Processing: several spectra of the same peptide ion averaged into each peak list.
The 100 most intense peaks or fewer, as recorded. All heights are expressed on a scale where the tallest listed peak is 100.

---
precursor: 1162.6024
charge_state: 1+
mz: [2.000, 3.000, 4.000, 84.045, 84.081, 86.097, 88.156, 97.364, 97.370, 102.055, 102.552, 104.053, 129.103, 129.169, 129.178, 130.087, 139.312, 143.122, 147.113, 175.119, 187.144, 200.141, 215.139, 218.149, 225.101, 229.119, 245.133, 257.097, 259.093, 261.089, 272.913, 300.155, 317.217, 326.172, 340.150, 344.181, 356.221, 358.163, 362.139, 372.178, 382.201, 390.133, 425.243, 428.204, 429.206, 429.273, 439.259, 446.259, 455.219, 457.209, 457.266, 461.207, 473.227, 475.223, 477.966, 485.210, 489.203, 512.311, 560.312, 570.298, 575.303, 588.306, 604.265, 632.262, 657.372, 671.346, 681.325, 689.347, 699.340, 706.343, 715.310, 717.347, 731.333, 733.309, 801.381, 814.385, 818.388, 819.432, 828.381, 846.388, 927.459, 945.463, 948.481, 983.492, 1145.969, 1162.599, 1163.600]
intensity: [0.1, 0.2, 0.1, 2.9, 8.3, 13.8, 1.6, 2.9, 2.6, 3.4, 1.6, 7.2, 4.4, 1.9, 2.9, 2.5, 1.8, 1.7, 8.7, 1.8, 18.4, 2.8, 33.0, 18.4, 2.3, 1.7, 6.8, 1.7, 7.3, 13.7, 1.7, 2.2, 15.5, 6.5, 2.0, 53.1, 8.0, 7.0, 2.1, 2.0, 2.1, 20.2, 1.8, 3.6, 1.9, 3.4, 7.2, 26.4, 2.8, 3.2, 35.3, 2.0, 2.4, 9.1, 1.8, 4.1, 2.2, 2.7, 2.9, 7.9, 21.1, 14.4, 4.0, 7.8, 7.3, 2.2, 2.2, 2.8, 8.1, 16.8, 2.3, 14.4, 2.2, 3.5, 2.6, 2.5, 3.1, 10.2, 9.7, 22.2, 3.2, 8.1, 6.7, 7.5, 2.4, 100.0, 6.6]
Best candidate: TLELMEEVAK
Match probability: 0.99
PTMs: none
Formula: C50H87N11O18S
Explained intensity: 80%
Source protein: Isoleucine--tRNA ligase (ileS, P00956)
Residues: 489-498
Protein's organism: Escherichia coli
Fragment assignments: 147.113 (y(1)) | 218.149 (y(2)) | 317.217 (y(3)) | 446.259 (y(4)) | 575.303 (y(5)) | 706.343 (y(6)) | 819.432 (y(7)) | 215.139 (b(2)) | 344.181 (b(3)) | 457.266 (b(4)) | 588.306 (b(5)) | 717.347 (b(6)) | 846.388 (b(7)) | 945.463 (b(8)) | 129.103 (y(1)-H2O) | 200.141 (y(2)-H2O) | 570.298 (b(5)-H2O) | 699.340 (b(6)-H2O) | 828.381 (b(7)-H2O) | 187.144 (a(2)) | 429.273 (a(4)) | 560.312 (a(5)) | 689.347 (a(6)) | 818.388 (a(7)) | 1162.599 (p) | 229.119 (int. EV) | 245.133 (int. LM) | 259.093 (int. EE) | 261.089 (int. ME) | 300.155 (int. EVA) | 340.150 (int. EEV-H2O) | 356.221 (int. LEL) | 358.163 (int. EEV) | 390.133 (int. MEE) | 489.203 (int. MEEV) | 84.045 (E-H2O immonium) | 84.081 (K-NH3 immonium) | 86.097 (L/I immonium) | 102.055 (E immonium) | 104.053 (M immonium) | 1163.600 (p M+1)

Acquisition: The sample was sourced from Escherichia coli. How were the ions fragmented? By HCD.